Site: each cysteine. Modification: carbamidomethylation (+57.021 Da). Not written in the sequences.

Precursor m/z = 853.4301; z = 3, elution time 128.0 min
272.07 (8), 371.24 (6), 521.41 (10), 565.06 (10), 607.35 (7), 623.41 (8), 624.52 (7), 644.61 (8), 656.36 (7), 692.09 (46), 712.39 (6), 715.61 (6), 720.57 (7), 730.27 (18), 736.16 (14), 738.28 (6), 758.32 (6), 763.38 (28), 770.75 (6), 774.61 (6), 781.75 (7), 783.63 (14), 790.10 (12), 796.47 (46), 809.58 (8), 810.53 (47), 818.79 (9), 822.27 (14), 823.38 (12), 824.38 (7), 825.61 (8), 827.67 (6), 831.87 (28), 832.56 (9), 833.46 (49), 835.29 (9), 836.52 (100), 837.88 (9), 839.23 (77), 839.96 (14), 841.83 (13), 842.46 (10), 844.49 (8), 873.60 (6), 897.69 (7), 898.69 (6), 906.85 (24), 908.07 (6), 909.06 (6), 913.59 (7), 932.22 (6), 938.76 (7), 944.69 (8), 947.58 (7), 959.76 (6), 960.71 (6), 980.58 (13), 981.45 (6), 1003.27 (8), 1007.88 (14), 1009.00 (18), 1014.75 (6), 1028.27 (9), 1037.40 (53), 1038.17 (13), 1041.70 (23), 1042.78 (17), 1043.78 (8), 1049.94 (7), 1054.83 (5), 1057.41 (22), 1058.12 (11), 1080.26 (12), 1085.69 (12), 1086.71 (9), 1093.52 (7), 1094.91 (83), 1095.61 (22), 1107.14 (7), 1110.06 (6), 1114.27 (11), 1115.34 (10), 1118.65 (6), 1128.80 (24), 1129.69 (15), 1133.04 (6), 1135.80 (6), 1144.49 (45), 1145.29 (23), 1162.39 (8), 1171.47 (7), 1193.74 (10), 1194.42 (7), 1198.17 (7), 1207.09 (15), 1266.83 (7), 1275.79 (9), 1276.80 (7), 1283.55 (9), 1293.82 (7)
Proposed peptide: (+43.01)-EVVDGGFHINTAFSPAHLYELAK, 75%; else something unlisted, 25%
Neutral mass: 2557.268 Da
Assigned peaks:
272.07: b2
371.24: b3
521.41: y9++ or y14+++
565.06: y10++
623.41: y5
692.09: y19+++
763.38: y21+++
796.47: y22+++
873.60: y7
906.85: y16++
944.69: y8
1009.00: y18++
1037.40: y19++
1041.70: y9
1042.78: y9 M+1
1093.52: b10-H2O
1094.91: y20++
1128.80: y10
1129.69: y10 M+1
1144.49: y21++
1162.39: b21-H2O++
1193.74: y22++
1275.79: y11
1276.80: y11 M+1
1283.55: b12

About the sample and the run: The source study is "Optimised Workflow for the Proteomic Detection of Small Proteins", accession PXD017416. The sample was taken from Bacillus subtilis subsp. subtilis str. 168. The sample: strain: 168 trp+; material: cells; extract: Lys-C digest; method: LTQ Orbitrap Elite, CID. Fragmentation technique: CID. MS2 resolution: low (0.5 m/z tolerance).